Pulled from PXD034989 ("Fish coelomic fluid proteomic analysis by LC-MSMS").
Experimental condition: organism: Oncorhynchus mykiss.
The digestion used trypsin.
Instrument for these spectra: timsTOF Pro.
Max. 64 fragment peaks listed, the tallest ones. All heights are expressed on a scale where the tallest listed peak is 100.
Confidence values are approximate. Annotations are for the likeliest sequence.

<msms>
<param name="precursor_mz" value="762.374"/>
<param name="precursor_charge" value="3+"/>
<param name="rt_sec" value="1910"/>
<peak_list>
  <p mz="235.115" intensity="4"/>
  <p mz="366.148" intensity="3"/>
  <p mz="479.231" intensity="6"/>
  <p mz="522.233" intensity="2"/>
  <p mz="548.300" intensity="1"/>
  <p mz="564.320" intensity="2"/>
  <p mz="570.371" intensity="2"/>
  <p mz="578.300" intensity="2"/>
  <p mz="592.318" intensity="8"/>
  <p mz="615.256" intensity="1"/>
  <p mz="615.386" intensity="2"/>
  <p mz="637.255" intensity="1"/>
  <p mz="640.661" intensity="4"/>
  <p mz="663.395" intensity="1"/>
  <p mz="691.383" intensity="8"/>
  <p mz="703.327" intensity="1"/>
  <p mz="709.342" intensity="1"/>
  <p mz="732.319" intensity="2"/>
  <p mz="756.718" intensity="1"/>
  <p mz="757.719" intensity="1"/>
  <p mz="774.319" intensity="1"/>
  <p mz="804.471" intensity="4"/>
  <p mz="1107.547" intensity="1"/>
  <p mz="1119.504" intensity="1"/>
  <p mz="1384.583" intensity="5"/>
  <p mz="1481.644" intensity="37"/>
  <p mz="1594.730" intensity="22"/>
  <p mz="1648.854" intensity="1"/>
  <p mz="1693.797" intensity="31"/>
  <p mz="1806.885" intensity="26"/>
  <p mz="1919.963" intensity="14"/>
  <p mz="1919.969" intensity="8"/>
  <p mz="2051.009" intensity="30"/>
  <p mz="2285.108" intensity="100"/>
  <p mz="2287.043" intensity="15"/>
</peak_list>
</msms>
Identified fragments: y4 (522.233); y5 (637.255); y6 (774.319); y12 (1384.583); y13 (1481.644); y14 (1594.730); y15 (1693.797); y16 (1806.885); y17 (1919.963); y17 3+ (640.661); y18 (2051.009); y19 2+ (1107.547); b3 (366.148); b4 (479.231); b5 (592.318); b6 (691.383); b7 (804.471); b15 (1648.854); y13-H2O 2+ (732.319); a5 (564.320); parent (2285.108)
Proposed sequence: AYMLLVLPHEGSSLHDMESR
Estimated confidence: 0.99
Mods: none; Theoretical neutral mass: 2284.0980 Da; Bonds covered: 11 of 19; Observed mass: 2284.100 Da